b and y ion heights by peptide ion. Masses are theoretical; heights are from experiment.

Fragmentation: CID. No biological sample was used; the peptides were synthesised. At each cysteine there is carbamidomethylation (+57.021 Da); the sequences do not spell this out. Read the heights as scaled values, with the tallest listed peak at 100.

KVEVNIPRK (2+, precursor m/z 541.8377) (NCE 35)
228.1707 3 b2
257.1790 1 y4(2+)
303.2139 1 y2
314.2005 1 y5(2+)
342.2080 1 b6(2+)
357.2133 4 b3
363.7347 4 y6(2+)
390.7343 1 b7(2+)
400.2667 17 y3
428.2560 12 y7(2+)
456.2816 6 b4
468.7849 16 b8(2+)
477.7902 100 y8(2+)
513.3508 11 y4
570.3246 1 b5
627.3937 20 y5
683.4086 7 b6
726.4621 18 y6
780.4614 1 b7
855.5047 36 y7
936.5625 4 b8
954.5731 20 y8

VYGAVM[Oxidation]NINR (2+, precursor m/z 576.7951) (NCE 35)
175.1190 4 y1
263.1390 14 b2
289.1619 16 y2
320.1605 12 b3
332.1658 1 y5(2+)
381.7000 4 y6(2+)
391.1976 18 b4
402.2459 5 y3
417.2185 2 y7(2+)
445.7293 21 y8(2+)
490.2660 14 b5
516.2889 14 y4
527.2609 46 y9(2+)
637.3014 6 b6
663.3243 39 y5
751.3444 2 b7
762.3927 38 y6
833.4298 9 y7
864.4284 10 b8
890.4512 100 y8
978.4713 5 b9
1053.5146 2 y9

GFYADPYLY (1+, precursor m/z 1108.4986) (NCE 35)
368.1605 1 b3
439.1976 1 b4
458.2286 1 y3
554.2245 2 b5
555.2813 30 y4
651.2773 1 b6
670.3083 6 y5
741.3454 6 y6
814.3406 18 b7
904.4087 4 y7
927.4247 100 b8
1051.4772 1 y8

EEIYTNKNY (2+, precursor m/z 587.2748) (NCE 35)
182.0812 25 y1
259.0925 25 b2
296.1241 22 y2
372.1765 19 b3
401.6901 7 y6(2+)
424.2191 17 y3
439.7163 7 b7(2+)
458.2322 18 y7(2+)
496.7378 50 b8(2+)
522.7535 3 y8(2+)
535.2399 15 b4
538.2620 39 y4
636.2875 7 b5
639.3097 87 y5
750.3304 6 b6
802.3730 100 y6
878.4254 30 b7
915.4570 45 y7
992.4683 38 b8
1044.4996 2 y8